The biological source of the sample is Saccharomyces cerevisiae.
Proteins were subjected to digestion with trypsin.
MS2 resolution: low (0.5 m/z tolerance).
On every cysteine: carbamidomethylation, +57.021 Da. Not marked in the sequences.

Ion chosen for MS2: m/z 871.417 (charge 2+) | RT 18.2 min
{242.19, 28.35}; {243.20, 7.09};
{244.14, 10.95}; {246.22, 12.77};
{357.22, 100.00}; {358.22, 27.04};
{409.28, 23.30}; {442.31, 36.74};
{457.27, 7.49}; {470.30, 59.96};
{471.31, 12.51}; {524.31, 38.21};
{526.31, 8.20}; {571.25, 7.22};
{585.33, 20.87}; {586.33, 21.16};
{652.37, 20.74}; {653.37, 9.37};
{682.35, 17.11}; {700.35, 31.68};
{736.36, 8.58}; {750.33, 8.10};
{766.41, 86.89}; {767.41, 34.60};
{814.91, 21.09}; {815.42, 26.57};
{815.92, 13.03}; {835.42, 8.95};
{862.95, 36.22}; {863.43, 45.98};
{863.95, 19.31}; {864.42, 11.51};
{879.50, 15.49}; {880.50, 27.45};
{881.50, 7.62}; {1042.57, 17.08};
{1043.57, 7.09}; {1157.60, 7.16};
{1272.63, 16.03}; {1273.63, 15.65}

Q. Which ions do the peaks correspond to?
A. y2 (246.22); y3 (409.28); y4 (524.31); y5 (652.37); y6 (766.41); y7 (879.50); y8 (1042.57); y9 (1157.60); y10 (1272.63); y13^2 (814.91); b2 (242.19); b3 (357.22); b4 (470.30); b5 (585.33); b6 (700.35); b7 (863.43); b6-H2O (682.35); a4 (442.31); a7 (835.42); b3 13C (358.22); b4 13C (471.31); y5 13C (653.37); y6 13C (767.41); y8 13C (1043.57); y10 13C (1273.63)

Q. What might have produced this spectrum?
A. LQDIDDYLNQDYVK (confidence 99%)

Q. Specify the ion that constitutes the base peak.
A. m/z: 357.22 | Ion: b3 | Description: the first 3 residues (LQD), charge 1+